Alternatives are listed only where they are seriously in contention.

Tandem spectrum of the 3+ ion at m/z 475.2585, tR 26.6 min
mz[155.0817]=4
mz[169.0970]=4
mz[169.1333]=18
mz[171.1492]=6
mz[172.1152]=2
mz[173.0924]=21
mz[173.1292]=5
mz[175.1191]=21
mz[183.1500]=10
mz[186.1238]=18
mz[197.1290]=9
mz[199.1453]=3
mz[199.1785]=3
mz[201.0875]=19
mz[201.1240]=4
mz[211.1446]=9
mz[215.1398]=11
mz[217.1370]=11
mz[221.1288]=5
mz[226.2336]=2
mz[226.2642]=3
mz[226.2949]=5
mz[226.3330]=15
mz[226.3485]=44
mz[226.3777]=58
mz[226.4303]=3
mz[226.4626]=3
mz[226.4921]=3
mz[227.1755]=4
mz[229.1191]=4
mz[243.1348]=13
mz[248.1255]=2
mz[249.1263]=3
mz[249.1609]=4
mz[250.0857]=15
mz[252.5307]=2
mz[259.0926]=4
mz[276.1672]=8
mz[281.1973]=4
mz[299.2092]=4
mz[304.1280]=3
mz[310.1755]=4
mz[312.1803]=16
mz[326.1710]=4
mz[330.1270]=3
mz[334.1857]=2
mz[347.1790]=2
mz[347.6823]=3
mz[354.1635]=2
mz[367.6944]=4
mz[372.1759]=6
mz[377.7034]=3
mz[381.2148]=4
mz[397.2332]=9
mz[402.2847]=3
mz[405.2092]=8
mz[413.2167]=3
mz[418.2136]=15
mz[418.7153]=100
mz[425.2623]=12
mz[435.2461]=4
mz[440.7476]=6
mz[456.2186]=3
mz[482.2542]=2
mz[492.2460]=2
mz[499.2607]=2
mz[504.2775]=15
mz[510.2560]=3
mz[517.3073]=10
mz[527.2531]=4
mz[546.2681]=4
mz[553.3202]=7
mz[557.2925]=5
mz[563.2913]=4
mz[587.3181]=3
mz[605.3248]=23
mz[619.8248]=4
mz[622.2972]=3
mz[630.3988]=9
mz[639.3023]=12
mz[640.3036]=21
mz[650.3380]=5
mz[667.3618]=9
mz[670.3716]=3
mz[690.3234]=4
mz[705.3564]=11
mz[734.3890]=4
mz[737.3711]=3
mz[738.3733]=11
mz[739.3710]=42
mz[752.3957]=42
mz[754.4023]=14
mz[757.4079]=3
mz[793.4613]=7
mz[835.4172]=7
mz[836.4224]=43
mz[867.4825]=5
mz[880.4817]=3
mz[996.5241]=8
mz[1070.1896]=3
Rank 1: GKLEELSNQLHR
ID confidence: high
Mods: none | Elemental formula: C60H102N20O20 | Monoisotopic mass: 1422.7579 Da | Precursor error: -3.0 ppm | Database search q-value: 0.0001 | Source protein: Unconventional myosin-Vc (MYO5C, Q9NQX4) | Protein's organism: Homo sapiens | Measured neutral mass: 1422.754 Da | Order taken from the database: G1-K2
Annotation: {"175.1191": "y1+", "312.1803": "y2+", "425.2623": "y3+", "553.3202": "y4+", "667.3618": "y5+", "334.1857": "y5++", "754.4023": "y6+", "377.7034": "y6++", "867.4825": "y7+", "996.5241": "y8+", "563.2913": "y9++", "619.8248": "y10++", "186.1238": "b2+", "299.2092": "b3+", "557.2925": "b5+", "670.3716": "b6+", "757.4079": "b7+", "650.3380": "y5-NH3+", "737.3711": "y6-NH3+", "169.0970": "b2-NH3+", "281.1973": "b3-H2O+"}
Another precursor seems to contribute: LPVEEAYK, charge 2, m/z 474.76; its peaks: b2+ 211.1446, y2+ 310.1755, y3+ 381.2148, y4+ 510.2560, y5+ 639.3023, y7+ 835.4172

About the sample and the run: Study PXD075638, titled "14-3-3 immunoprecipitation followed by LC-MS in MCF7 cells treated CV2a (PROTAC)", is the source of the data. The biological material was derived from Homo sapiens. Conditions of this sample: strain: MCF7; material: cells; extract: pan-14-3-3 immunoprecipitation. For digestion, trypsin was used. Measured on Orbitrap Exploris 480 (HCD).